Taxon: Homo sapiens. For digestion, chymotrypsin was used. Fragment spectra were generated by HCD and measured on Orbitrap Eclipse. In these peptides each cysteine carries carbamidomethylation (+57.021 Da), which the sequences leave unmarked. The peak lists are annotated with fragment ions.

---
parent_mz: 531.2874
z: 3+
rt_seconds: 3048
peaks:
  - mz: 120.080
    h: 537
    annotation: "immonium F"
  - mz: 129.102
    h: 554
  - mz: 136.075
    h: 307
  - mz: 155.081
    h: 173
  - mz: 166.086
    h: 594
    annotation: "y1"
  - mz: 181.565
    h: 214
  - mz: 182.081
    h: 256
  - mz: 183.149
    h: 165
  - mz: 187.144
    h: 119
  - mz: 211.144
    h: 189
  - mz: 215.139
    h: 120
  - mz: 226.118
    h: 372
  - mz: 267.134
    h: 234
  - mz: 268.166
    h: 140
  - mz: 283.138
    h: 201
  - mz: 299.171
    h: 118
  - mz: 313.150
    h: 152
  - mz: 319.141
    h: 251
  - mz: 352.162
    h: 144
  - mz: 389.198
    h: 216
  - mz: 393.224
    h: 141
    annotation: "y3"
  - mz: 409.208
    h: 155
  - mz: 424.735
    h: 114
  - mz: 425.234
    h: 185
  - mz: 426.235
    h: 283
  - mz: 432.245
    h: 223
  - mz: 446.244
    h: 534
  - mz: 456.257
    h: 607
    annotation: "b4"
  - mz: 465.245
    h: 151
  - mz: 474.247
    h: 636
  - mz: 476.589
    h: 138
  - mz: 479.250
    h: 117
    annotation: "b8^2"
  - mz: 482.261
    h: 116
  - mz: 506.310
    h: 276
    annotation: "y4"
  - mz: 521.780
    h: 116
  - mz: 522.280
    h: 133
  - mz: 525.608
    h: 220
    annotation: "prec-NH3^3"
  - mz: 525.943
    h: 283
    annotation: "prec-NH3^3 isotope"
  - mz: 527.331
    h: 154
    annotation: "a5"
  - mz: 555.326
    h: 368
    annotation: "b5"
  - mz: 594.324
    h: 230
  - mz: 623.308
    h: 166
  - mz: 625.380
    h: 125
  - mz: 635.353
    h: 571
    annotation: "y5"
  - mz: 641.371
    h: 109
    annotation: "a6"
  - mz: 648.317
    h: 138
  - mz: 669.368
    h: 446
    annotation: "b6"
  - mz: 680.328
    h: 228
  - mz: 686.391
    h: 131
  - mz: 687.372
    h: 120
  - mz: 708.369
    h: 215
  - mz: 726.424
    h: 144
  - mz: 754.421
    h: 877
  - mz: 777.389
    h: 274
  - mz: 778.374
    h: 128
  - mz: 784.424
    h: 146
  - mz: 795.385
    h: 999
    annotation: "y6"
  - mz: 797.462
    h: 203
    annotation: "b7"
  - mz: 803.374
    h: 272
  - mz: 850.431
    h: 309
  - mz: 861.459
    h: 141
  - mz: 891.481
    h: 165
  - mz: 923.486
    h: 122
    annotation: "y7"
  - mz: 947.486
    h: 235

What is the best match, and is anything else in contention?
RGLEVNKCEIARF (very likely)

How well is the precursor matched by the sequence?
The m/z calculates to 531.2840, so the error is +6.5 ppm.

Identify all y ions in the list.
y1, y3, y4, y5, y6 and y7.